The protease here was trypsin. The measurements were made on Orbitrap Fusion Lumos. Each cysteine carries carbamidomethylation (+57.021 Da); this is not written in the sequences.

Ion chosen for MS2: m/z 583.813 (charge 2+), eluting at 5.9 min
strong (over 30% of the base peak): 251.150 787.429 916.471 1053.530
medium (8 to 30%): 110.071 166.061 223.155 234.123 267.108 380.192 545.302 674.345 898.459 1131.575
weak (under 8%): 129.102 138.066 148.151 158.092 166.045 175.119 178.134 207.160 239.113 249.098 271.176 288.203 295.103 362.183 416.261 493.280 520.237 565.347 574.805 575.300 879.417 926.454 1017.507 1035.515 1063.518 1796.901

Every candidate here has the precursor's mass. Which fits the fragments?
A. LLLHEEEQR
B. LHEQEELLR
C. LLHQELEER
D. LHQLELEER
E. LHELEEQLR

The peptide is LHELEEQLR (E). Ion matches (b and y): 2 for A, 8 for B, 2 for C, 4 for D and 12 for E.

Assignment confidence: 99%
Fragment assignments: 110.071 is immonium H, 158.092 is y1-NH3, 175.119 is y1, 223.155 is a2, 239.113 is internal HE-CO, 249.098 is internal HE-H2O, 251.150 is b2, 267.108 is internal HE, 271.176 is y2-NH3, 288.203 is y2, 362.183 is b3-H2O, 380.192 is b3, 416.261 is y3, 493.280 is b4, 545.302 is y4, 574.805 is prec-H2O++, 575.300 is prec-NH3++, 674.345 is y5, 787.429 is y6, 879.417 is b7, 898.459 is y7-H2O, 916.471 is y7, 1035.515 is y8-H2O, 1053.530 is y8